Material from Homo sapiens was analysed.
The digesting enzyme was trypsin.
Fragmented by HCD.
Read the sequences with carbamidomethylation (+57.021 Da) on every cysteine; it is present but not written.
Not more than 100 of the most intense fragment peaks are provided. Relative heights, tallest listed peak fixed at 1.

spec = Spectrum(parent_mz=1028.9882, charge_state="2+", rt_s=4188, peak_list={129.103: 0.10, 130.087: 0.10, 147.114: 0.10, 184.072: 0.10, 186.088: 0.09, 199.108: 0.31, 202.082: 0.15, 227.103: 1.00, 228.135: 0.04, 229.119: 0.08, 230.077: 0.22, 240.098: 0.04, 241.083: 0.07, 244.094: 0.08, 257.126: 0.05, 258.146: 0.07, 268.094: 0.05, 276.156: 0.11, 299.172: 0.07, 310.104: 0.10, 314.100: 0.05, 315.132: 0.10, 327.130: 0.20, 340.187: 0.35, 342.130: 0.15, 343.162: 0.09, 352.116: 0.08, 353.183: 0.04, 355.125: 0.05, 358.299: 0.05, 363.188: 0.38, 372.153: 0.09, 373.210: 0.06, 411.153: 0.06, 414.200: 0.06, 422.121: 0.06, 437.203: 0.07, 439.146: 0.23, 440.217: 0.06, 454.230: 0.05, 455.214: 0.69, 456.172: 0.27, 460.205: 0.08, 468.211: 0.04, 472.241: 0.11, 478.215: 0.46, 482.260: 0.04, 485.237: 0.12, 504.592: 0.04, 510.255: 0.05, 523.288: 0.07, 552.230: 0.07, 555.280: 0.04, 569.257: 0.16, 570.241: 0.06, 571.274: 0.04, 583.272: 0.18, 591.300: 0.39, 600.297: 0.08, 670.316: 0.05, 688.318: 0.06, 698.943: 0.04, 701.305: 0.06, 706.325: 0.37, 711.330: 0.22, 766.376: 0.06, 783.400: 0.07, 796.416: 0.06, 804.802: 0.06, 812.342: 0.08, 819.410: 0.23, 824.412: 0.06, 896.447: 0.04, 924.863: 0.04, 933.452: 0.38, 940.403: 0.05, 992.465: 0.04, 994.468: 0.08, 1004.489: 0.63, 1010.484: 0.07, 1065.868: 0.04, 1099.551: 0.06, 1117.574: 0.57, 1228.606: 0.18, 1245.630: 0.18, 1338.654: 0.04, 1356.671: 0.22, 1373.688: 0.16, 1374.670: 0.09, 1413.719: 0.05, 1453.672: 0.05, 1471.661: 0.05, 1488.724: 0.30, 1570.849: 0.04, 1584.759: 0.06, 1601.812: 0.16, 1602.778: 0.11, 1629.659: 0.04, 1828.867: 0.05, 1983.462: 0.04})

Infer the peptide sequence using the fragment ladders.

Precursor neutral mass is 2055.962 Da (m/z 1028.9882, charge state 2+).

y fragments, read from the C-terminus, starting with one water and one proton (19.018):
y1 147.114: +128.096 = K
y2 276.156: +129.042 = E
y3 363.188: +87.032 = S
y4 478.215: +115.027 = maybe D
y5 591.300: +113.085 = L/I
y6 706.325: +115.025 = D
y7 819.410: +113.085 = L/I
y8 933.452: +114.042 = N
y9 1004.489: +71.037 = A
y10 1117.574: +113.085 = L/I
y11 1245.630: +128.056 = Q
y12 1373.688: +128.058 = Q
y13 1488.724: +115.036 = D
y14 1601.812: +113.088 = L/I
What is left from the last y ion to MH+: 455.16 = a gap, left open

b ladder, starting at 1.007 for a proton, read from the N-terminus:
b2 230.077: +229.070 = perhaps D + N (order unknown)
b3 327.130: +97.053 = P
b4 456.172: +129.042 = E
b5 569.257: +113.085 = L/I
b7 812.342: +243.085 = perhaps D + Q, or E + N, or G + W (order unknown)
b8 940.403: +128.061 = Q

Partial sequence: <229.070>PELDQQLANLDL<115.027>SEK. Mass does not tell L from I, so L stands for either.

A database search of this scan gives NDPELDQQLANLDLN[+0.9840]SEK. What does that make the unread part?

229.070: ND, 229.070 by calculation
115.027: N[+0.9840], 115.027 by calculation
Calculated mass 2055.960 Da; observed 2055.962 Da.

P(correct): 99%
Ion assignments: 227.103 internal PE, 455.214 internal DPEL, 1004.489 y_9, 1117.574 y_10, 478.215 y_4, 591.300 y_5, 363.188 y_3, 933.452 y_8, 706.325 y_6, 340.187 internal PEL, 199.108 internal PE-CO, 1488.724 y_13, 456.172 b_4, 819.410 y_7, 439.146 b_4-NH3, 1356.671 y_12-NH3, 230.077 b_2, 711.330 internal PELDQQ, 327.130 b_3, 1245.630 y_11, 1228.606 y_11-NH3, 583.272 internal PELDQ, 569.257 b_5, 1601.812 y_14, 1373.688 y_12, 342.130 internal DPE, 202.082 a_2, 485.237 internal LDQQ, 276.156 y_2, 129.103 y_1-H2O, 130.087 y_1-NH3, 310.104 b_3-NH3, 147.114 y_1, 186.088 internal AN, 343.162 internal NLD, 372.153 internal DQQ, 460.205 y_4-H2O, 229.119 internal LD, 244.094 internal DQ, 812.342 b_7, 299.172 internal LAN, 552.230 b_5-NH3, 258.146 y_2-H2O, 688.318 y_6-H2O, 414.200 internal ANLD, 940.403 b_8, 257.126 internal QQ, 228.135 internal NL